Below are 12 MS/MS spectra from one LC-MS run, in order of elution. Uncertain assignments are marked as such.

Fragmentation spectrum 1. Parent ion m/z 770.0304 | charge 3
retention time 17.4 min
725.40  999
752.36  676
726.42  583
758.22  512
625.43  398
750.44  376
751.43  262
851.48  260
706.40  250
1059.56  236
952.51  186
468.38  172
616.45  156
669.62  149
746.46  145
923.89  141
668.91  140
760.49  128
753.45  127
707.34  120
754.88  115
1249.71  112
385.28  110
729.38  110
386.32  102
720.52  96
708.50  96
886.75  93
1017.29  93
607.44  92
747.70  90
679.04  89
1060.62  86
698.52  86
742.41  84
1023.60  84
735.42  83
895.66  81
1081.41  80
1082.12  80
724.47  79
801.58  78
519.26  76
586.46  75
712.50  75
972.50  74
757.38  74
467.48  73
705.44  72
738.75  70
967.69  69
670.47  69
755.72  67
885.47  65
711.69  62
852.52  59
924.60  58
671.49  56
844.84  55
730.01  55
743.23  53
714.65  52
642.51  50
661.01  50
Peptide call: N[Deamidated]EKPTQSVSSPEATSGSTGSVEK
How sure: 0.50
Other candidates: NEKPTQ[Deamidated]SVSSPEATSGSTGSVEK [0.40]
The fragments leave the site open.
Taxon: Homo sapiens
Assigned peaks, taking the likeliest candidate: [(519.26, "y5"), (616.45, "y13-H2O²⁺"), (625.43, "y13²⁺"), (668.91, "y14²⁺"), (679.04, "b13²⁺"), (712.50, "y15²⁺"), (720.52, "b14-H2O²⁺"), (729.38, "b14²⁺"), (746.46, "y8-H2O"), (801.58, "b16²⁺"), (844.84, "b17²⁺"), (851.48, "y9"), (852.52, "y9 iso1"), (885.47, "b8"), (895.66, "b18²⁺"), (923.89, "b19²⁺"), (952.51, "y10"), (967.69, "b20²⁺"), (972.50, "b9"), (1017.29, "b21²⁺"), (1023.60, "y11"), (1059.56, "b10"), (1060.62, "b10 iso1"), (1081.41, "b22²⁺"), (1249.71, "y13")]

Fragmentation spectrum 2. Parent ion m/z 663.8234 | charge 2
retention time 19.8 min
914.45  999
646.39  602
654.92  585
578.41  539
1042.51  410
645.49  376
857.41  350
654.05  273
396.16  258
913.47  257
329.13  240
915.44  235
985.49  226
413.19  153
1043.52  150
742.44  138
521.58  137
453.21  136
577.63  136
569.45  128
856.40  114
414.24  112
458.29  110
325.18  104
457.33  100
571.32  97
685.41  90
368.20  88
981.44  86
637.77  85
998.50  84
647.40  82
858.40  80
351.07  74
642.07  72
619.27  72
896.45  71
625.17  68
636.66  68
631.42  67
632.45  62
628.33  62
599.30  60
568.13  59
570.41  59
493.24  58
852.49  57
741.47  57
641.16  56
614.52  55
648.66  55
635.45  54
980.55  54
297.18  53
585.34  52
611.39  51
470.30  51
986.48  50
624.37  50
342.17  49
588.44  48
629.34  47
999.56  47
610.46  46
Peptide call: GNLGAGN[Deamidated]GNLQ[Deamidated]GPR
How sure: 0.70
Other candidates: GNLGAGN[Deamidated]GN[Deamidated]LQGPR [0.25]
The fragments leave the site open.
Taxon: Homo sapiens
Assigned peaks, taking the likeliest candidate: [(325.18, "b4-NH3"), (329.13, "y3"), (342.17, "b4"), (396.16, "b5-NH3"), (413.19, "b5"), (453.21, "b6-NH3"), (458.29, "y4"), (470.30, "b6"), (493.24, "y10²⁺"), (571.32, "y5"), (578.41, "y12²⁺"), (585.34, "b7"), (624.37, "b8-H2O"), (625.17, "b8-NH3"), (635.45, "y13²⁺"), (654.92, "prec-H2O²⁺"), (685.41, "y6"), (742.44, "y7"), (852.49, "b10-NH3"), (857.41, "y8"), (858.40, "y8 iso1"), (896.45, "y9-H2O"), (914.45, "y9"), (915.44, "y9 iso1"), (980.55, "b11-H2O"), (981.44, "b11-NH3"), (985.49, "y10"), (986.48, "y10 iso1"), (998.50, "b11"), (999.56, "b11 iso1"), (1042.51, "y11"), (1043.52, "y11 iso1")]

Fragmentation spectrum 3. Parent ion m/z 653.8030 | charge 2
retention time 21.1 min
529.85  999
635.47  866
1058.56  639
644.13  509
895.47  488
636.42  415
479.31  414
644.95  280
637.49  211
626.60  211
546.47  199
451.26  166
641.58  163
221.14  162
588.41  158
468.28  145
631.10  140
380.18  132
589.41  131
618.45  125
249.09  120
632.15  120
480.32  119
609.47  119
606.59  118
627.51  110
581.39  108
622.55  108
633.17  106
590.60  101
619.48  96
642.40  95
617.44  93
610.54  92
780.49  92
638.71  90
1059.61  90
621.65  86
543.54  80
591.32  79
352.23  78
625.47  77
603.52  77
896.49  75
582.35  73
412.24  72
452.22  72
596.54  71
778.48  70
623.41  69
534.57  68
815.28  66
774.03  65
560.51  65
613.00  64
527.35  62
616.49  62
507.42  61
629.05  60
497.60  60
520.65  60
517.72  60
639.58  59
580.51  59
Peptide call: TFYN[Deamidated]QAIM[Oxidation]SSK
How sure: 0.95
Other candidates: TFYNQ[Deamidated]AIM[Oxidation]SSK [0.05]
The fragments leave the site open.
Modifications: deamidation on N4 and oxidation on M8 | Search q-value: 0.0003 | Taxon: Homo sapiens
Assigned peaks, taking the likeliest candidate: [(221.14, "a2"), (249.09, "b2"), (412.24, "b3"), (451.26, "y4-NH3"), (468.28, "y4"), (527.35, "b4"), (529.85, "y9²⁺"), (581.39, "y5"), (603.52, "y10²⁺"), (780.49, "y7"), (895.47, "y8"), (896.49, "y8 iso1"), (1058.56, "y9"), (1059.61, "y9 iso1")]

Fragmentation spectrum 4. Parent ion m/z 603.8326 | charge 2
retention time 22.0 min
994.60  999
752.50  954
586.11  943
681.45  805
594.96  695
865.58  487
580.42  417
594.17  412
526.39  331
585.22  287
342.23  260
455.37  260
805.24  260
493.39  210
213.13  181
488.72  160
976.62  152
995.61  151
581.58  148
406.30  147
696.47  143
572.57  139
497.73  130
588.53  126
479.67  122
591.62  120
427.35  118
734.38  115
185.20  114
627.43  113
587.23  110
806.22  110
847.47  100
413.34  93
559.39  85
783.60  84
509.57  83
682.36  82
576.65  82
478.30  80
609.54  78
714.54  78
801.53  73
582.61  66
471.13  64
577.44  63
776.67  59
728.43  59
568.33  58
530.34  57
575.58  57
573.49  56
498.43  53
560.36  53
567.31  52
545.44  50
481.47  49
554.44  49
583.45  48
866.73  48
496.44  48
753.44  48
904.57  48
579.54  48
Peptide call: VIQ[Deamidated]IATSSSTAK
How sure: 0.99
Modifications: deamidation on Q3 | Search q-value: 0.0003 | Taxon: Homo sapiens
Assigned peaks: [(185.20, "a2"), (213.13, "b2"), (342.23, "b3"), (406.30, "y4"), (427.35, "a4"), (455.37, "b4"), (493.39, "y5"), (498.43, "a5"), (526.39, "b5"), (554.44, "y11²⁺"), (580.42, "y6"), (581.58, "y6 iso1"), (594.96, "prec-H2O²⁺"), (609.54, "b6-H2O"), (627.43, "b6"), (681.45, "y7"), (682.36, "y7 iso1"), (696.47, "b7-H2O"), (714.54, "b7"), (752.50, "y8"), (753.44, "y8 iso1"), (783.60, "b8-H2O"), (801.53, "b8"), (865.58, "y9"), (866.73, "y9 iso1"), (976.62, "y10-H2O"), (994.60, "y10"), (995.61, "y10 iso1")]

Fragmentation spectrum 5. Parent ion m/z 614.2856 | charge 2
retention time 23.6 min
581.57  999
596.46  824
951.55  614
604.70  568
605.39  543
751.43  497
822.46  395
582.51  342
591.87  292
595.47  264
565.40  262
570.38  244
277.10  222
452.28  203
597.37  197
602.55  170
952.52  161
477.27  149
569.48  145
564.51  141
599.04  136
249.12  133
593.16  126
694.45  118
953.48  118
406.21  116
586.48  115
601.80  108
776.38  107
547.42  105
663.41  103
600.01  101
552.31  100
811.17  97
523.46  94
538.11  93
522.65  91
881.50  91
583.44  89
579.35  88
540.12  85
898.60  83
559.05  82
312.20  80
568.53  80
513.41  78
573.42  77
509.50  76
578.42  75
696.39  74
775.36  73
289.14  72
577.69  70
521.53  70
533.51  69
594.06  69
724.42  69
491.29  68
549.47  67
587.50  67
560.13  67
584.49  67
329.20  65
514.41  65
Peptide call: FQ[Deamidated]EAGELYNR
How sure: 0.95
Modifications: deamidation on Q2 | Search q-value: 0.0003 | Taxon: Homo sapiens
Assigned peaks: [(249.12, "a2"), (277.10, "b2"), (289.14, "y2"), (406.21, "b3"), (452.28, "y3"), (477.27, "b4"), (547.42, "y4-H2O"), (565.40, "y4"), (605.39, "prec-H2O²⁺"), (663.41, "b6"), (694.45, "y5"), (751.43, "y6"), (776.38, "b7"), (822.46, "y7"), (951.55, "y8"), (952.52, "y8 iso1")]

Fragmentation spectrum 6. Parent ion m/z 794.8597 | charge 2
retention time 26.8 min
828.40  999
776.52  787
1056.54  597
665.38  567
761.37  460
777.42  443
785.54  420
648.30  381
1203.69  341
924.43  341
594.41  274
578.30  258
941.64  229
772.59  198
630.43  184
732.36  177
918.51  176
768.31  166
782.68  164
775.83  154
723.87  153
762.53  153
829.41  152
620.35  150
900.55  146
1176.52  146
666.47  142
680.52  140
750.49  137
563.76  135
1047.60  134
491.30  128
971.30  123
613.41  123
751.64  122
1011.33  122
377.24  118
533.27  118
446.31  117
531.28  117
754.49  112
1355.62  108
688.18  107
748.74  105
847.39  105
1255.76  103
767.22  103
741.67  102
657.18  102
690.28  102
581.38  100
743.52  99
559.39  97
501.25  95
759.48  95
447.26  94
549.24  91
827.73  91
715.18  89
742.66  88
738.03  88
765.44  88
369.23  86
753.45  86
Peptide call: AADQFDIYSSQQ[Deamidated]SK
How sure: 0.60
Other candidates: AADQFDIYSSQ[Deamidated]QSK [0.40]
The fragments leave the site open.
Taxon: Homo sapiens
Assigned peaks, taking the likeliest candidate: [(369.23, "b4-NH3"), (491.30, "y4"), (533.27, "b5"), (578.30, "y5"), (620.35, "a6"), (648.30, "b6"), (665.38, "y6"), (723.87, "y12²⁺"), (759.48, "y13²⁺"), (761.37, "b7"), (762.53, "b7 iso1"), (785.54, "prec-H2O²⁺"), (828.40, "y7"), (829.41, "y7 iso1"), (924.43, "b8"), (1011.33, "b9"), (1056.54, "y9"), (1203.69, "y10"), (1355.62, "b12")]

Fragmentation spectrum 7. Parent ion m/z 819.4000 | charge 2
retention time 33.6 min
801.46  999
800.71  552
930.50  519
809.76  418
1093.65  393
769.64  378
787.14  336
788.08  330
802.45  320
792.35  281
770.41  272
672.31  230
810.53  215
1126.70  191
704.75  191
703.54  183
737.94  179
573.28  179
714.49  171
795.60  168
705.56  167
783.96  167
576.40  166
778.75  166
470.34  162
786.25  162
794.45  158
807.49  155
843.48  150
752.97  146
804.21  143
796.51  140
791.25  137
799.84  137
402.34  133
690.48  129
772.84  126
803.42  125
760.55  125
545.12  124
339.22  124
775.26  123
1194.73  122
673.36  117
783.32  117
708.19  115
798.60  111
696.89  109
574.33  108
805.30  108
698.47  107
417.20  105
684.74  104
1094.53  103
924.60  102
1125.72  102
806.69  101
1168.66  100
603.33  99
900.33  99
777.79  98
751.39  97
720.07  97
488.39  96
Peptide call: ELNSTYSEQ[Deamidated]DPLLK
How sure: 0.98
Modifications: deamidation on Q9 | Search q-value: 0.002 | Taxon: Homo sapiens
Assigned peaks: [(339.22, "b3-H2O"), (470.34, "y4"), (690.48, "b6-H2O"), (698.47, "y12²⁺"), (714.49, "y6"), (795.60, "b7"), (843.48, "y7"), (924.60, "b8"), (930.50, "y8"), (1093.65, "y9"), (1094.53, "y9 iso1"), (1168.66, "b10"), (1194.73, "y10")]

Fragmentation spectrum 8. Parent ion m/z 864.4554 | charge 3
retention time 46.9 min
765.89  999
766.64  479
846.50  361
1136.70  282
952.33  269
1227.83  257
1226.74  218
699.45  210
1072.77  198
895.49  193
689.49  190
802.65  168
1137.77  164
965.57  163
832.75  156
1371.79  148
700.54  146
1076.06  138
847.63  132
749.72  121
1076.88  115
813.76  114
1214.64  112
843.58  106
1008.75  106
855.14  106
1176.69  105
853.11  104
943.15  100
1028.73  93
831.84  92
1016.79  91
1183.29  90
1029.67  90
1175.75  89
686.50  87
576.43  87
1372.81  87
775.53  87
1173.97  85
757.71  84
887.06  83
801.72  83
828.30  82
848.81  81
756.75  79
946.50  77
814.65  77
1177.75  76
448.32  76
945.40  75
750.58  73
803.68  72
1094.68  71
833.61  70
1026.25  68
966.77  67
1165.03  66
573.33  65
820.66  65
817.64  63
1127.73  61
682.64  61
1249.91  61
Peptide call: IITITGTQDQIQ[Deamidated]NAQYLLQN[Deamidated]SVK
How sure: 0.20
Other candidates: IITITGTQDQ[Deamidated]IQNAQYLLQN[Deamidated]SVK [0.20]; IITITGTQDQIQNAQ[Deamidated]YLLQN[Deamidated]SVK [0.15]; IITITGTQDQIQN[Deamidated]AQYLLQN[Deamidated]SVK [0.10]; other [0.35]
The fragments leave the site open.
Assigned peaks, taking the likeliest candidate: [(448.32, "y4"), (576.43, "y5"), (682.64, "b7-H2O"), (689.49, "y6"), (802.65, "y7"), (803.68, "y7 iso1"), (895.49, "b16²⁺"), (943.15, "b17-H2O²⁺"), (946.50, "y16²⁺"), (952.33, "b17²⁺"), (965.57, "y8"), (1008.75, "b18²⁺"), (1072.77, "b19²⁺"), (1076.06, "y19²⁺"), (1173.97, "b21²⁺"), (1183.29, "y21²⁺")]

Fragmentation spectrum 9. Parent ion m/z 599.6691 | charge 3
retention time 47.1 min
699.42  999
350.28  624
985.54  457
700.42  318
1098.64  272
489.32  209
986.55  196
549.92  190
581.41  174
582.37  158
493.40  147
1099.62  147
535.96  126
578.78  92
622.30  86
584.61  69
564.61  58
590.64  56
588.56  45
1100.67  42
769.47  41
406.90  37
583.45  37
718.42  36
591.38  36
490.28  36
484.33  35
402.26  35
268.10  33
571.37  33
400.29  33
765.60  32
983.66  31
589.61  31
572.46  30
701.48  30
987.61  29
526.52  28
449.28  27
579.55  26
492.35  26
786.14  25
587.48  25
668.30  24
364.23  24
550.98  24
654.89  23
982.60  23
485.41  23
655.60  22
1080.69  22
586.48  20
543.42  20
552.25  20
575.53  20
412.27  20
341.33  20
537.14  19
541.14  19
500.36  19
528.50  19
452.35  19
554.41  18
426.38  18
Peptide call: APVPTGVFTDIPISNIR
How sure: 0.90
Modifications: none | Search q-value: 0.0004 | Taxon: Homo sapiens | Specificity: one end was not made by the enzyme
Assigned peaks: [(350.28, "y6²⁺"), (402.26, "y3"), (484.33, "b10-H2O²⁺"), (489.32, "y4"), (490.28, "y4 iso1"), (493.40, "b10²⁺"), (549.92, "b11²⁺"), (588.56, "y10²⁺"), (622.30, "b7"), (654.89, "b13²⁺"), (699.42, "y6"), (700.42, "y6 iso1"), (765.60, "y14²⁺"), (769.47, "b8"), (985.54, "b10"), (986.55, "b10 iso1"), (1098.64, "b11"), (1099.62, "b11 iso1")]

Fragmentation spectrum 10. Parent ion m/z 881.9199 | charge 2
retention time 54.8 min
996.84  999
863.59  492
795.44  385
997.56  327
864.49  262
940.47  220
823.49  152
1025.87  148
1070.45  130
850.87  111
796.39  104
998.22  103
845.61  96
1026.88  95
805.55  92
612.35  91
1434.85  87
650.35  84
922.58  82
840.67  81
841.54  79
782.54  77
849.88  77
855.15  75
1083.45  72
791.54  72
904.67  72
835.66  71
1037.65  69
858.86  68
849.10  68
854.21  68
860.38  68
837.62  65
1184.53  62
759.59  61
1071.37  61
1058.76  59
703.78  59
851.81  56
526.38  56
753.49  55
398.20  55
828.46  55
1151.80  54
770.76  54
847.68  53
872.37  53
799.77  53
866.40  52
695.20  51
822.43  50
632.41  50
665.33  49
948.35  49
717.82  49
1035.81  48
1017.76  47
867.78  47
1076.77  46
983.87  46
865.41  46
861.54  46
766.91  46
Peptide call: YFQIGTIVDNPADFY
How sure: 0.75
Other candidates: other [0.25]
Assigned peaks: [(612.35, "y5"), (805.55, "b7-H2O"), (823.49, "b7"), (904.67, "b8-H2O"), (922.58, "b8"), (940.47, "y8"), (1037.65, "b9"), (1434.85, "b13")]

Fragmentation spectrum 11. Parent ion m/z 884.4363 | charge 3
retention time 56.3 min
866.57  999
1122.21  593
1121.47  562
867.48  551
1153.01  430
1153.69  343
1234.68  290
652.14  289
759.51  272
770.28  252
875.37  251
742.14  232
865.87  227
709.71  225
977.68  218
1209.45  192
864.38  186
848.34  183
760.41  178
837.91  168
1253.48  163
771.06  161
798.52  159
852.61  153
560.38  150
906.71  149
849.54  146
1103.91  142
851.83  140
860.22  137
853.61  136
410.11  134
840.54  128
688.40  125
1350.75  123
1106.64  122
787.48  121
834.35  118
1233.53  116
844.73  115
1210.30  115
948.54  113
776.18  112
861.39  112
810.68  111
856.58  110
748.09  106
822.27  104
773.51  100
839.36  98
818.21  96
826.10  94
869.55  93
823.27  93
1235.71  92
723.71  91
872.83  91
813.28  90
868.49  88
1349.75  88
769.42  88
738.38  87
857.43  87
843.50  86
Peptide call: FYVPPTQ[Deamidated]EDGVDPVEAFAQNVLSK
How sure: 0.90
Modifications: deamidation on Q7 | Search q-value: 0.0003 | Taxon: Homo sapiens
Assigned peaks: [(410.11, "b3"), (560.38, "y5"), (652.14, "y12²⁺"), (688.40, "y6"), (709.71, "y13²⁺"), (759.51, "y7"), (773.51, "b14²⁺"), (787.48, "y15²⁺"), (834.35, "b7"), (837.91, "b15²⁺"), (906.71, "y8"), (977.68, "y9"), (1103.91, "b20²⁺"), (1106.64, "y10"), (1121.47, "y21²⁺"), (1153.01, "b21²⁺"), (1234.68, "b11"), (1235.71, "b11 iso1"), (1349.75, "b12")]

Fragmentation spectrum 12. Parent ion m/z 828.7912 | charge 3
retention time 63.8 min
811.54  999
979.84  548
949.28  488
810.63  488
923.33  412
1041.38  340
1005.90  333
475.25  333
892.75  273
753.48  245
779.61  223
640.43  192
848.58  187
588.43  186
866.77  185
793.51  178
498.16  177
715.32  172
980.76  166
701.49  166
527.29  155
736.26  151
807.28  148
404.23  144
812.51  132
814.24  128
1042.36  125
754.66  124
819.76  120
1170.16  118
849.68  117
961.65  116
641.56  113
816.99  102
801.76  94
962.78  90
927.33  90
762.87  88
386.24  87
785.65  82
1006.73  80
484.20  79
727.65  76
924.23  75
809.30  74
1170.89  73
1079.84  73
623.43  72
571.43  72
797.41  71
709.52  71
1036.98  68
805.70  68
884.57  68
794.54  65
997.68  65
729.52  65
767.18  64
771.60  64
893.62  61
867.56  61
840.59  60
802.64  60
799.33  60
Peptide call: ADLNIILSSPEQLELFLLAQQ[Deamidated]K
How sure: 0.60
Other candidates: ADLNIILSSPEQLELFLLAQ[Deamidated]QK [0.40]
The fragments leave the site open.
Taxon: Homo sapiens
Assigned peaks, taking the likeliest candidate: [(386.24, "y3-H2O or a4"), (404.23, "y3"), (475.25, "y4"), (527.29, "b5"), (571.43, "y5-NH3"), (588.43, "y5"), (623.43, "b6-NH3"), (640.43, "b6"), (701.49, "y6"), (753.48, "b7"), (754.66, "b7 iso1"), (779.61, "y13²⁺"), (840.59, "b8"), (848.58, "y7"), (849.68, "y7 iso1"), (866.77, "y15²⁺"), (892.75, "b16²⁺"), (923.33, "y16²⁺"), (949.28, "b17²⁺"), (961.65, "y8"), (962.78, "y8 iso1"), (979.84, "y17²⁺"), (1005.90, "b18²⁺"), (1041.38, "b19²⁺")]

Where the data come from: Derived from Homo sapiens. Experimental condition: strain: HEK293T; material: cells; treatment: bait: MALAT1-targeting guide RNA; method: CARPID proximity labelling, LC-MS/MS. Peptides were produced with trypsin as the protease. Fragment tolerance: 0.5 m/z.